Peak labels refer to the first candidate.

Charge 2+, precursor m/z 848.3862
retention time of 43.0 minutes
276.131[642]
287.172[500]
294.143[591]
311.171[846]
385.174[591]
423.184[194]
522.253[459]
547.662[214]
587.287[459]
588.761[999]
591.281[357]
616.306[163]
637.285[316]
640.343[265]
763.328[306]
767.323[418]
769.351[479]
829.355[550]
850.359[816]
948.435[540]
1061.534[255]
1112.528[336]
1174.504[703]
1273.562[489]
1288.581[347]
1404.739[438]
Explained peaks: y2-H2O+ (276.131), y2+ (294.143), y3+ (423.184), y4+ (522.253), b6+ (591.281), b12++ (637.285), y13++ (769.351), b11+ (1174.504), b12+ (1273.562)
Peptide matches:
1. SAITAM(ox)EHSTEVEQF - 90%
Monoisotopic mass: 1694.7458 Da; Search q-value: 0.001; Source protein: Isocitrate lyase (SAMN05444388_101170, A0A1M5FYE6); Taxon: Flavobacterium johnsoniae; Measured neutral mass: 1694.758 Da; Order not shown by the fragments: S1-A2, I3-M6, E7-E11, Q14-F15

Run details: The biological source of the sample is Flavobacterium johnsoniae. Conditions of this sample: medium: CYE medium. enzyme=trypsin. MS instrument: timsTOF Pro.